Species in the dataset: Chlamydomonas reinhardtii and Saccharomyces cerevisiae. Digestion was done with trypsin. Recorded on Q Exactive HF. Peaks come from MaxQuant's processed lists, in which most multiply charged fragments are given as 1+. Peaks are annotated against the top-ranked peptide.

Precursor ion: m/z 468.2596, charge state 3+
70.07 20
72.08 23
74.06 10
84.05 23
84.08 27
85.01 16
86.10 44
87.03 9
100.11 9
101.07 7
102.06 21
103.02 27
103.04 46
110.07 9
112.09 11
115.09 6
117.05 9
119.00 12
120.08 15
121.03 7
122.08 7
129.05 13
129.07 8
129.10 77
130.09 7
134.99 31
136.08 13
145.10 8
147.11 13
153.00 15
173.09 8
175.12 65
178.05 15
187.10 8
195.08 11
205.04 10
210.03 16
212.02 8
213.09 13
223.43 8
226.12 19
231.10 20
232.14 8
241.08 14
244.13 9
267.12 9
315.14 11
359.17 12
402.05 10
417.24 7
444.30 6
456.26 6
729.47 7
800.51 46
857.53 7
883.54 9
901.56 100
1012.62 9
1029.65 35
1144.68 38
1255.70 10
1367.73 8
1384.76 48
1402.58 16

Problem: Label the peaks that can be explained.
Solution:
- 175.12: y1
- 729.47: y6
- 800.51: y7
- 901.56: y8
- 1029.65: y9
- 1144.68: y10
- 883.54: y8-H2O
- 1012.62: y9-NH3
- 1255.70: y11-H2O
- 241.08: b2-H2O
- 102.06: a1
- 231.10: a2
- 226.12: internal ATA-H2O
- 244.13: internal ATA
- 74.06: immonium T
- 84.05: immonium E-H2O
- 84.08: immonium K-NH3
- 86.10: immonium L/I
- 112.09: immonium R-NH3

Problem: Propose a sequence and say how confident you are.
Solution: EEDKTATAILRR - very strong, 99%

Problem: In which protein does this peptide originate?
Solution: Cell division control protein 48 (CDC48, P25694, Saccharomyces cerevisiae), residues 18 to 29.

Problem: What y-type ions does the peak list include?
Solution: y1, y6, y7, y8, y9 and y10.

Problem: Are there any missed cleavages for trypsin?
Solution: 2 in total, after K4 and R11.